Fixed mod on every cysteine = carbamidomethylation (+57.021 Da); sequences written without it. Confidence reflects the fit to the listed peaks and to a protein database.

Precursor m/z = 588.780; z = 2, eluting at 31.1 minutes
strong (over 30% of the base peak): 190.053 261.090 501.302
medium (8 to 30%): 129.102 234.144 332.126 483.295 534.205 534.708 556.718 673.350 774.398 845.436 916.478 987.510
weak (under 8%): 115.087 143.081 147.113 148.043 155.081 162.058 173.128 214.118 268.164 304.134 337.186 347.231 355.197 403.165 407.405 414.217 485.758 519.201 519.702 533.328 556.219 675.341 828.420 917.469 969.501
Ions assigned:
147.113 → y1 +K
234.144 → y2 +S
347.231 → y3 +L
501.302 → y5 +PG
673.350 → y7 +GD
774.398 → y8 +T
845.436 → y9 +A
916.478 → y10 +A
987.510 → y11 +A
190.053 → b1 +(ac)-M(ox)
261.090 → b2 +A
332.126 → b3 +A
403.165 → b4 +A
129.102 → y1-H2O
483.295 → y5-H2O
414.217 → y9-H2O^2
969.501 → y11-H2O
162.058 → a1
304.134 → a3
115.087 → int AA-CO
143.081 → int AA
155.081 → int PG
214.118 → int AAA
268.164 → int PGL
355.197 → int PGLS
Ranked matches:
  (ac)-M(ox)AAATGDPGLSK, almost certain, 99%
Elemental formula: C48H81N13O19S
Calculated mass: 1175.5492 Da
Bonds covered: 9 of 11

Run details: Taxonomy: Homo sapiens. The digesting enzyme was trypsin. MS2 fragmentation method: HCD.